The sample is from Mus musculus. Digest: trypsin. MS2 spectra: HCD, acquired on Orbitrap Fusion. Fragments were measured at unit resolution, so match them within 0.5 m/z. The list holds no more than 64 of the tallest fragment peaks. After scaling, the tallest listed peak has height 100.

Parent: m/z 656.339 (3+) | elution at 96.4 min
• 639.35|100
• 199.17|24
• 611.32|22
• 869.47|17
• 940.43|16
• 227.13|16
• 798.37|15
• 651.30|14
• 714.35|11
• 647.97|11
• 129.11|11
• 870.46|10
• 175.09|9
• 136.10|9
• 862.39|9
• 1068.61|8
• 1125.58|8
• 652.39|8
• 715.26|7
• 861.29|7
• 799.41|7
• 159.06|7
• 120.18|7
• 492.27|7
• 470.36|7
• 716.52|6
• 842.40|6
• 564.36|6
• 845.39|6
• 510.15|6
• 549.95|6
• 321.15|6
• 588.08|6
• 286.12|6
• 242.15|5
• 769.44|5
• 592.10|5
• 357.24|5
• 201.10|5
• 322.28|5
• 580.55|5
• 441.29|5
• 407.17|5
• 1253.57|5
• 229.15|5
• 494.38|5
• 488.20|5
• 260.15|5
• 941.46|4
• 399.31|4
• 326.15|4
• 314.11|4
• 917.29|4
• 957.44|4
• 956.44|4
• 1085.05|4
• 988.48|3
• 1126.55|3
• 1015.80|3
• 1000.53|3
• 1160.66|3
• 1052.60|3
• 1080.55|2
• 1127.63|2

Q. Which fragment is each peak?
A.
* 175.09 = y1 +R
* 564.36 = y4 +ELF
* 651.30 = y5 +S
* 798.37 = y6 +F
* 869.47 = y7 +A
* 940.43 = y8 +A
* 1068.61 = y9 +Q
* 1125.58 = y10 +G
* 1253.57 = y11 +Q
* 227.13 = b2 +II
* 714.35 = b7
* 842.40 = b8 +Q
* 549.95 = b11(2+) +GQA
* 441.29 = b9-H2O(2+)
* 1080.55 = b11-H2O
* 199.17 = a2
* 862.39 = y16-NH3(2+) or y16-H2O(2+)
* 120.18 = F immonium
* 652.39 = y5 isotope
* 799.41 = y6 isotope
* 870.46 = y7 isotope
* 941.46 = y8 isotope
* 1126.55 = y10 isotope

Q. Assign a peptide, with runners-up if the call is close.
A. IIVADAMQGQAAFSELFR
How sure: 99%
Competing matches: none found

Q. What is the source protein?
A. E3 ubiquitin-protein ligase RNF213 (Rnf213, E9Q555), residues 2741 to 2758.

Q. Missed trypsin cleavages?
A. Missed cleavages: none.

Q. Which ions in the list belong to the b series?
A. b2, b7, b8 and b11.